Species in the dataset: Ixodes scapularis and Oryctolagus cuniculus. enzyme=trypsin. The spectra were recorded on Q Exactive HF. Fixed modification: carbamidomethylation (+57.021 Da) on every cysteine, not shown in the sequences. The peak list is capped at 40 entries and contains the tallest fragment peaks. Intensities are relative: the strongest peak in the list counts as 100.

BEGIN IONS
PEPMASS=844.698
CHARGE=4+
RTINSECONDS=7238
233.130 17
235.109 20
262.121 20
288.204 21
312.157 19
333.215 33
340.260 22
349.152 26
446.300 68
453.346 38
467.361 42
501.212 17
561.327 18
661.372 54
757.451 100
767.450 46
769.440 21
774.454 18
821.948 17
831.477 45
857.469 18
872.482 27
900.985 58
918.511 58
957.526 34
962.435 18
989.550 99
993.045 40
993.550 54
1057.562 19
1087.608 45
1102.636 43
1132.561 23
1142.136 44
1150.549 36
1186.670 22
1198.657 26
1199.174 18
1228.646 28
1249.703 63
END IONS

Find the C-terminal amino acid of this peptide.
K, lysine.

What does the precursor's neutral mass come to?
3374.763 Da; that is (m/z − 1.00728) times 4.

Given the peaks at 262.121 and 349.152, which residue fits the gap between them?
Gap: 87.031 | Match: serine (S) | Residue mass: 87.032

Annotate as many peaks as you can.
- 235.109: FS internal
- 262.121: b3
- 312.157: DPV internal
- 333.215: y3
- 349.152: b4
- 446.300: y4
- 561.327: y5
- 757.451: y7
- 821.948: y15++
- 857.469: y16++
- 872.482: y8
- 900.985: y17++
- 957.526: y18++
- 962.435: b10-H2O
- 993.045: y19++
- 993.550: y19++ isotope
- 1087.608: y10
- 1142.136: y22++
- 1150.549: b12
- 1186.670: y11
- 1198.657: y23++

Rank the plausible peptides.
GGFSSTQDTVLGLQALSAFATHVSKDPVDISVK
ID confidence: 0.99

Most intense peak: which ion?
The ion y7 accounts for m/z 757.451: the last 7 residues (PVDISVK), charge 1+.